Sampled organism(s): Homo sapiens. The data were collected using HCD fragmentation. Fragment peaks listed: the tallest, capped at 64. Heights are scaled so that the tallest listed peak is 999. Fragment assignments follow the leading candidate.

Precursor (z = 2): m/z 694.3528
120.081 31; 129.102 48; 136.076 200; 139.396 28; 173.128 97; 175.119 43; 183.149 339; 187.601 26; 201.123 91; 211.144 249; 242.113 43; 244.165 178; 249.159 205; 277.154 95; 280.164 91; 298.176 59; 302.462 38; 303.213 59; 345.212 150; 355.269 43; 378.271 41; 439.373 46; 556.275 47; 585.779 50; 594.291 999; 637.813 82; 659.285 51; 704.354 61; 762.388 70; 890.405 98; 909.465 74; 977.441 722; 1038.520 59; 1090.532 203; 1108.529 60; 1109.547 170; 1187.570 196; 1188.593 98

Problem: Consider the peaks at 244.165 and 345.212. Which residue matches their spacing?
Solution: The gap equals 101.047 and corresponds to threonine (T), which has a residue mass of 101.048.

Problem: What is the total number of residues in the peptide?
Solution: A total of 13 residues.

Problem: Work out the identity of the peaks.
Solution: 129.102 -> y1-H2O, 173.128 -> a2, 183.149 -> internal PL-CO, 201.123 -> b2, 211.144 -> internal PL, 244.165 -> y2, 280.164 -> b3-H2O, 298.176 -> b3, 345.212 -> y3, 585.779 -> y11-NH3²⁺, 594.291 -> y11²⁺, 637.813 -> y12²⁺, 890.405 -> y8, 977.441 -> y9, 1090.532 -> y10, 1187.570 -> y11

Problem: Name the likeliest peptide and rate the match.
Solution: ISPLSADEETTPK
Conf.: secure

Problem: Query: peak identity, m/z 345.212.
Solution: m/z 345.212 is due to y3, that is, the last 3 residues (TPK), charge 1+.

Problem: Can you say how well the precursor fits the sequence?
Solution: By calculation the m/z is 694.3512, which means an error of +2.3 ppm.

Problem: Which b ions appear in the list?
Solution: b2 and b3.

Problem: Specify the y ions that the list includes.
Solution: y2, y3, y8, y9, y10, y11 and y12.